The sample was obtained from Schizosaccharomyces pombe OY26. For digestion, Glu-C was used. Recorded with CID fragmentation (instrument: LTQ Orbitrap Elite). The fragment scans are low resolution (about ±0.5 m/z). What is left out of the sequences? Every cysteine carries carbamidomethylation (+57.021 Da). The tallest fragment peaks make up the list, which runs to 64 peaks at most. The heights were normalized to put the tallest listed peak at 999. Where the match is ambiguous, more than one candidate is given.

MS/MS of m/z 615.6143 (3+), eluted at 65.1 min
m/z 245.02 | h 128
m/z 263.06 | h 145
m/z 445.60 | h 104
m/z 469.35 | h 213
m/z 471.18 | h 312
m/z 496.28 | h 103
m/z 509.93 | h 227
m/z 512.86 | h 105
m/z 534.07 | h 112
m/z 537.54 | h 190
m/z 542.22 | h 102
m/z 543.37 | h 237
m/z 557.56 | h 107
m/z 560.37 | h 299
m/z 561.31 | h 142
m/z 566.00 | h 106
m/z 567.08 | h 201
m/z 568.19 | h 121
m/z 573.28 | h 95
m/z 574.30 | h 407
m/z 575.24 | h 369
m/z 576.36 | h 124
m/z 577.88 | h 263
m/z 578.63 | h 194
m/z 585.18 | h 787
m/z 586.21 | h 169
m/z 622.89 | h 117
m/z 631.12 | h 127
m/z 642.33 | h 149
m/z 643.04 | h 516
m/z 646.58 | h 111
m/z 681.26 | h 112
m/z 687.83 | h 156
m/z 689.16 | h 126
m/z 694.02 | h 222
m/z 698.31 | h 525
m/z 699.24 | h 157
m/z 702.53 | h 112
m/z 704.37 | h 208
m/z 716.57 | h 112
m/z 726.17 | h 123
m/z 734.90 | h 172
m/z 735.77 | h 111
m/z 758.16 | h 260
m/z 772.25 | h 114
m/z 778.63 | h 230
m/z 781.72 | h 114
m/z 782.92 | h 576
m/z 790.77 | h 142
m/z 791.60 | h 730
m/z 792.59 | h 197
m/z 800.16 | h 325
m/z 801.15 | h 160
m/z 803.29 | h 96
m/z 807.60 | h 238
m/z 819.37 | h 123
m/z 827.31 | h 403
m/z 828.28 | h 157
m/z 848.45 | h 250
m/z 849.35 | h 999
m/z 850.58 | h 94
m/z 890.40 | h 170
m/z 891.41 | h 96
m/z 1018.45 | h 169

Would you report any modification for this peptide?
No.

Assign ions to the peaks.
471.18 y4 | 585.18 y5 | 698.31 y6 | 827.31 y7 | 791.60 y14^2 | 263.06 b2 | 704.37 b6 | 819.37 b7 | 890.40 b8 | 445.60 b8^2 | 1018.45 b9 | 509.93 b9^2 | 574.30 b10^2 | 687.83 b12^2 | 716.57 b13^2 | 681.26 y6-17 | 245.02 b2-18 | 849.35 y15^2 or b15^2 | 586.21 y5 13C | 699.24 y6 13C | 828.28 y7 13C | 891.41 b8 13C

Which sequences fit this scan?
FDKAIEDAQELNGEHE [0.99]

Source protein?
26S proteasome regulatory subunit rpn7 (rpn7, Q10335), residues 83 to 98.

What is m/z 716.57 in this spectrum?
Ion b13^2 is the peak at m/z 716.57: the first 13 residues (FDKAIEDAQELNG), charge 2+.